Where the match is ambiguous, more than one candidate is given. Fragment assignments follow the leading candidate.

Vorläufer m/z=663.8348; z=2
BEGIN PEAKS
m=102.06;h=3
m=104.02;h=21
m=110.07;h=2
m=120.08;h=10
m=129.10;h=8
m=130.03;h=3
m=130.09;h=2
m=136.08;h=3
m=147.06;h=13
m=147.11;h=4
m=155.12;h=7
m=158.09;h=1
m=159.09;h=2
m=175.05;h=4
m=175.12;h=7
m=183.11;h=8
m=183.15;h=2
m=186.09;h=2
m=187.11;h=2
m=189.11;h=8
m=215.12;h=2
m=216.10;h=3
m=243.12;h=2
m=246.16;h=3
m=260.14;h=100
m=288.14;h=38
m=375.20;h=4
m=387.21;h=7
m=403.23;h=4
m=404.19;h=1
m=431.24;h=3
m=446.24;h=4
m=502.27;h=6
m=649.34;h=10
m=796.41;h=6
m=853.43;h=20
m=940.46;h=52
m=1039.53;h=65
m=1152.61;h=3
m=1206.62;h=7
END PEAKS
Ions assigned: 175.12 y1+, 246.16 y2+, 431.24 y4+, 502.27 y5+, 649.34 y6+, 796.41 y7+, 853.43 y8+, 940.46 y9+, 1039.53 y10+, 1152.61 y11+, 288.14 b2+, 387.21 b3+, 158.09 y1-NH3+, 147.06 a1+, 260.14 a2+, 186.09 internal AN, 187.11 internal VS, 404.19 internal FANA, 120.08 imm F
Candidate: C[Propionamide]IVSGFFANAAR - good
Modified residues: propionamide on C1
Molecular formula: C59H91N17O16S
Calculated mass: 1325.6550 Da
Error: +0.0 ppm
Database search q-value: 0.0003

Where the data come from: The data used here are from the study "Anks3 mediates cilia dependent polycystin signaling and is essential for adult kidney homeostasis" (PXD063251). Sample origin: Mus musculus. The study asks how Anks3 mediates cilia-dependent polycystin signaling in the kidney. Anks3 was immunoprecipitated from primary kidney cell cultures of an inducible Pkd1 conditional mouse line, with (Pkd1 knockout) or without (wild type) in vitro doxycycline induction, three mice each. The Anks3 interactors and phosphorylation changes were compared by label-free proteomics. Anti-Anks3 immunoprecipitation with Protein G magnetic beads; SDS-PAGE, 75 kDa band excised, in-gel reduction, alkylation and trypsin digestion; nanoACQUITY C18 nanoLC, Orbitrap HCD MS/MS, label-free quantitation, triplicate injections. Experimental condition: strain: Pkd1 flox/flox; Pax8rtTA; TetOCre; material: primary kidney cell culture; extract: anti-Anks3 immunoprecipitate, 75 kDa gel band. Enzyme: trypsin. Spectrometer: Q Exactive Plus.